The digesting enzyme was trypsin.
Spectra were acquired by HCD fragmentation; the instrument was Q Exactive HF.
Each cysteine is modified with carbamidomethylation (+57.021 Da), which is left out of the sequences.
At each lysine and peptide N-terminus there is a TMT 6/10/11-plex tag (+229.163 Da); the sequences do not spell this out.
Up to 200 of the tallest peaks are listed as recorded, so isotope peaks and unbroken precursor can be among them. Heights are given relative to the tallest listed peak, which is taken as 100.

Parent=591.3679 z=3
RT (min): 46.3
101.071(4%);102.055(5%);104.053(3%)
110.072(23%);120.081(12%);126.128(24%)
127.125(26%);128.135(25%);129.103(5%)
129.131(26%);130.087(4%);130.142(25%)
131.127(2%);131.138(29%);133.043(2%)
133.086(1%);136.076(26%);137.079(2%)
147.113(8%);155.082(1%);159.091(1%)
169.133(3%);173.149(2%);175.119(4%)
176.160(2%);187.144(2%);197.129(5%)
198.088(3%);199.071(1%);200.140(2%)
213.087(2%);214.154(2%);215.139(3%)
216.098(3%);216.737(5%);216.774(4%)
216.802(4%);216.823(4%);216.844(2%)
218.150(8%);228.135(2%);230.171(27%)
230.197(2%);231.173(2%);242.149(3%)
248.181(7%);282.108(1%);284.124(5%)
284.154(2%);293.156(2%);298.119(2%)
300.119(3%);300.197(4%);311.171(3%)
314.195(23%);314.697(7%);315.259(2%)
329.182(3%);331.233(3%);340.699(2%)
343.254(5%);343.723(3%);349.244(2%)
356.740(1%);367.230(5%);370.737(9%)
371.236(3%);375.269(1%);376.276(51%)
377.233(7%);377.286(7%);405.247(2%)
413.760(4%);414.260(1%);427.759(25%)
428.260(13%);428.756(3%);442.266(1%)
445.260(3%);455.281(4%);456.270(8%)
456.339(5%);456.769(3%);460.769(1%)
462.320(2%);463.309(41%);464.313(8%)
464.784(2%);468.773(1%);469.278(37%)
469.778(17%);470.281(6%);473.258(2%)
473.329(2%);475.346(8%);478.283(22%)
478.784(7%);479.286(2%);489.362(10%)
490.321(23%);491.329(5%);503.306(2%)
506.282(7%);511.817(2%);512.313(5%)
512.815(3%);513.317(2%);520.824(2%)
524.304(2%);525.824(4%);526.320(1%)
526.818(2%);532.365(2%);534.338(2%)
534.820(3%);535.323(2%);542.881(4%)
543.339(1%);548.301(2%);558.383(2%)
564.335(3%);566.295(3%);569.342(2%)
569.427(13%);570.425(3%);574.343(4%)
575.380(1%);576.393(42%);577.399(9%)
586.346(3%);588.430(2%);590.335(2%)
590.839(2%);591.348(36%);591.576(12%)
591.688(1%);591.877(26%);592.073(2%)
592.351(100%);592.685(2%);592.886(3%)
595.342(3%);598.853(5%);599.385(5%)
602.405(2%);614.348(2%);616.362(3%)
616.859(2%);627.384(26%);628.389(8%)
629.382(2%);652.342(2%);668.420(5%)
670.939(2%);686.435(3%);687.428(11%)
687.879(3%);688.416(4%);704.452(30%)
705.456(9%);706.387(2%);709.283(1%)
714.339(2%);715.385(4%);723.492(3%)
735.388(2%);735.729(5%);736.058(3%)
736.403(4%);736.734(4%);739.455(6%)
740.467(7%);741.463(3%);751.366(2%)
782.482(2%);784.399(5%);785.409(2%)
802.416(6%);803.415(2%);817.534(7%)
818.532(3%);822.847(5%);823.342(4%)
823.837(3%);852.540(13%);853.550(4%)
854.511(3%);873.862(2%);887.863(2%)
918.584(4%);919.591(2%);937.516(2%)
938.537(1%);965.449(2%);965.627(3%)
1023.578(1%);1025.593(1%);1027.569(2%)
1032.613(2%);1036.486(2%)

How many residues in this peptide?
Number of residues: 11.

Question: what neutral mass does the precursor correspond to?
Mass (neutral) 1771.082 Da, computed as (m/z − 1.00728) × 3.

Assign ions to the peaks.
y1 376.276 | y2 463.309 | y3 576.393 | y4 704.452 | y5 817.534 | y6 918.584 | y9+++ 428.260 | b2 490.321 | b3 627.384 | b3++ 314.195 | b4 740.467 | b4++ 370.737 | b5 854.511 | b5++ 427.759 | b6++ 478.283 | b7++ 534.820 | b8++ 598.853 | y3-H2O 558.383 | y4-H2O 686.435 | y4-NH3 687.428 | y4-H2O++ 343.723 | b6-NH3 938.537 | b6-H2O++ 469.278 | b7-H2O++ 525.824 | a1 349.244 | a3 599.385 | int. TL-CO 187.144 | int. TL-H2O 197.129 | int. NT-H2O 198.088 | int. LN-CO 200.140 | int. LQ-CO 214.154 | int. TL 215.139 | int. NT 216.098 | int. LN 228.135 | int. LQ 242.149 | int. LNT-H2O 311.171 | int. LNT 329.182 | int. LNTL 442.266 | immonium Q 101.071 | immonium H 110.072 | immonium F 120.081 | tag ion 230.171 | tag reporter 126.128 | tag reporter 127.125 | tag reporter 128.135 | tag reporter 129.131 | tag reporter 130.142 | tag reporter 131.138 | tag ion 13C 231.173 | b3++ 13C 314.697 | b4++ 13C 371.236 | y2 13C 464.313 | b6-H2O++ 13C 469.778 | b6-H2O++ 13C2 470.281 | b6++ 13C 478.784 | b6++ 13C2 479.286 | b2 13C 491.329 | b7++ 13C 535.323 | y3 13C 577.399 | b3 13C 628.389 | y4 13C 705.456 | y5 13C 818.532 | y6 13C 919.591

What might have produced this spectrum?
- FLHLNTLQLSK (99%)